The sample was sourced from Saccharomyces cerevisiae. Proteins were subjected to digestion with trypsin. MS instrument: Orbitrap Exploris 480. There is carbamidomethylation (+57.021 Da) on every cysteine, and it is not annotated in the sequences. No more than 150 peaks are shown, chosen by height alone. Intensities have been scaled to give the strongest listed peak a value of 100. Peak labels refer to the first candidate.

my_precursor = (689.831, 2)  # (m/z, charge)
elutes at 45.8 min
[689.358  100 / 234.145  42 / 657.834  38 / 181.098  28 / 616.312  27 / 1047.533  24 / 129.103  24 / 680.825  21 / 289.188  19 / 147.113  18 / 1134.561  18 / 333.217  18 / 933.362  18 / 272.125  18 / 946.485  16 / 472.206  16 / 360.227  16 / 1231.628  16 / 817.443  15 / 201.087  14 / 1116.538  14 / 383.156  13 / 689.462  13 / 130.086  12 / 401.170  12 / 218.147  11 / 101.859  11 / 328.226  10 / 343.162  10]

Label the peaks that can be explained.
y1 +K at 147.11, y2 +S at 234.15, y3 +V at 333.22, y7 at 817.44, y8 +E at 946.49, y9 +T at 1047.53, y10 +S at 1134.56, y11 +P at 1231.63, y11^2 at 616.31, b8 at 933.36, y1-H2O at 129.10, y1-NH3 at 130.09, b2-CH4SO at 181.10, prec-CH4SO^2 at 657.83, prec-H2O^2 at 680.83

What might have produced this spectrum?
M[Oxidation]PSTEQQDIVSK (0.99)

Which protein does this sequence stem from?
Cytochrome c oxidase subunit 5A, mitochondrial (COX5A, P00424), residues 41 to 52.

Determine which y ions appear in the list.
y1, y2, y3, y7, y8, y9, y10 and y11.

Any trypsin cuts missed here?
No missed sites.